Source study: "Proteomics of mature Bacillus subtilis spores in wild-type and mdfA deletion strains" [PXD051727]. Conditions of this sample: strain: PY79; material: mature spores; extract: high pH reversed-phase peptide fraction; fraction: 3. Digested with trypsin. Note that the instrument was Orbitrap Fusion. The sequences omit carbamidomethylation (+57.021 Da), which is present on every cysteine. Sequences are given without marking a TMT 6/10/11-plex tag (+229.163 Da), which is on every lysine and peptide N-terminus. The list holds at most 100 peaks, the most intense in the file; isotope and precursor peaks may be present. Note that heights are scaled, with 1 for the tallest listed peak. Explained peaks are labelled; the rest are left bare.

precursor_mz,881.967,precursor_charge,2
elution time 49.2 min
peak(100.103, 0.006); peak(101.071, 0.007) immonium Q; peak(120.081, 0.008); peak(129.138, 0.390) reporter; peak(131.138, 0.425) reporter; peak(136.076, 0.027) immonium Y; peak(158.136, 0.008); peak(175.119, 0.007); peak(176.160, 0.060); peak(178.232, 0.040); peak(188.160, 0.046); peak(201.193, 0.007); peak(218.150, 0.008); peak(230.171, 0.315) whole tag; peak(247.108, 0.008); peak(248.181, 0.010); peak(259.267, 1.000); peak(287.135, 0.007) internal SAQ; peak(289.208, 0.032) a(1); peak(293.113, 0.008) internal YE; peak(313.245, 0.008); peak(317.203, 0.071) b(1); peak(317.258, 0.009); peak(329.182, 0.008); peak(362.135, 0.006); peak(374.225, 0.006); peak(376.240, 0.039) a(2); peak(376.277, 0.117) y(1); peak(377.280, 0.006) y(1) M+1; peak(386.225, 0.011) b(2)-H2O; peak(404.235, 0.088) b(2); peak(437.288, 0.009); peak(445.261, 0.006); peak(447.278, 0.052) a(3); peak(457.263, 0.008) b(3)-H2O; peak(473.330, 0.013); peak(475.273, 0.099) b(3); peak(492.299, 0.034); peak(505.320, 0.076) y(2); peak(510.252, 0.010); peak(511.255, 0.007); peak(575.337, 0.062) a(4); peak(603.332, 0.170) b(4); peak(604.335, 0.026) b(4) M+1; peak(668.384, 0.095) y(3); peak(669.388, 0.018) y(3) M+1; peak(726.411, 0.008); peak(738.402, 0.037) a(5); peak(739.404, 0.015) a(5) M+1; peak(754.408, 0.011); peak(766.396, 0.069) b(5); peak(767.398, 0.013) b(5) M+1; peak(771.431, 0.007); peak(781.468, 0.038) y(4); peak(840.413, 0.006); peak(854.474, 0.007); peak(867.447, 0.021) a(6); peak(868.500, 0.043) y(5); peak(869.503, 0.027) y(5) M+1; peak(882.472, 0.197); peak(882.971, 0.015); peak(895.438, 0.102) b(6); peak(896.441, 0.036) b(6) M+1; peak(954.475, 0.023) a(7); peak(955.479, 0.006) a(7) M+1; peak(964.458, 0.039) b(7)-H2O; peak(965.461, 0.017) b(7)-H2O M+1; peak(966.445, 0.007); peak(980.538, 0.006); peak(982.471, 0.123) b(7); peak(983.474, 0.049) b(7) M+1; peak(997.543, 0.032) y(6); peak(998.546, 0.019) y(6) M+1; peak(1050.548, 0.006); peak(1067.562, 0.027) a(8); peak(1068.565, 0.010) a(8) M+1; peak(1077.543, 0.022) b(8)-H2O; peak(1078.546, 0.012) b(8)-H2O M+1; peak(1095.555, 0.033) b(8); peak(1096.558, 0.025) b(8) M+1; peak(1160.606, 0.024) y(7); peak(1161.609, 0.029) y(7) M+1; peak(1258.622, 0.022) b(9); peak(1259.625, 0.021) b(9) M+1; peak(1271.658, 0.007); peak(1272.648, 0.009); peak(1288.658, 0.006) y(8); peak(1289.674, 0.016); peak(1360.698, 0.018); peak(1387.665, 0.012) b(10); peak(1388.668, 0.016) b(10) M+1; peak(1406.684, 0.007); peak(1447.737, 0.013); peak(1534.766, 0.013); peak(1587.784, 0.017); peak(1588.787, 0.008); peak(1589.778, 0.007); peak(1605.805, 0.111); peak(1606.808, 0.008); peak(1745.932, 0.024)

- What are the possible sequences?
  SSAQYESLYEK (0.99)

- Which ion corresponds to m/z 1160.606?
  At m/z 1160.606 the ion is y(7), which denotes the last 7 residues (YESLYEK), charge 1+.

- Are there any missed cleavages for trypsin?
  Missed cleavages: none.

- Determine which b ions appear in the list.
  b1, b2, b3, b4, b5, b6, b7, b8, b9 and b10.